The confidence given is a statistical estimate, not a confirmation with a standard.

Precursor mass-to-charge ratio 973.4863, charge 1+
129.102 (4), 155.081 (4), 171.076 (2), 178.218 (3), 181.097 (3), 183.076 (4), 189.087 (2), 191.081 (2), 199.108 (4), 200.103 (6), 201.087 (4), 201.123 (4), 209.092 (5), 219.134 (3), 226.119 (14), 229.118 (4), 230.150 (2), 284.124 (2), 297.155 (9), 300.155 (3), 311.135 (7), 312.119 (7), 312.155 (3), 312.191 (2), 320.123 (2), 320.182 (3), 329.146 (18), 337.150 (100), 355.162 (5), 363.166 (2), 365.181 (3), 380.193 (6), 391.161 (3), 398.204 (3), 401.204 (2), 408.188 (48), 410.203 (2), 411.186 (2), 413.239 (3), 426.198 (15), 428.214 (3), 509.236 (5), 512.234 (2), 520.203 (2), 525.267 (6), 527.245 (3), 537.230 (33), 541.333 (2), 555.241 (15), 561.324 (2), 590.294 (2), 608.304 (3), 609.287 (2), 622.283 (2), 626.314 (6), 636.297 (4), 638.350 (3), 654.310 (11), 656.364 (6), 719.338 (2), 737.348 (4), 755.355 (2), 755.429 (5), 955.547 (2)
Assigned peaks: a2 (199.108), y2-18 (201.123), y2 (219.134), int. PQA (297.155), int. AEV (300.155), int. QAE-18 (311.135), y3 (320.182), int. QAE (329.146), b3 (355.162), a4 (398.204), int. AEVT (401.204), b4-18 (408.188), b4 (426.198), int. QAEV (428.214), int. PQAEV (525.267), a5 (527.245), b5-18 (537.230), b5 (555.241), a6 (626.314), b6-18 (636.297), b6 (654.310), b7-18 (737.348), b7 (755.355)
Call: EPQAEVTSL, 0.99
Mods: none | Theoretical neutral mass: 972.4764 Da | Share of listed intensity explained: 47% | Bond coverage: 5 of 8 | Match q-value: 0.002 | Protein match: Butyrophilin subfamily 3 member A3 (BTN3A3, O00478) | Taxon: Homo sapiens | Observed mass: 972.479 Da | Stretches of unproven order: E1-Q3, S8-L9

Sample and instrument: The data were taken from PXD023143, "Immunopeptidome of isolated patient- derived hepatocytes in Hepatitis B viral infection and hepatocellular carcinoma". The sample under study is from Homo sapiens. Conditions of this sample: extract: HLA-I bound peptides (immunoprecipitation). The peptides were analyzed without enzymatic digestion. The instrument in this experiment was Orbitrap Fusion Lumos; ions were fragmented by HCD.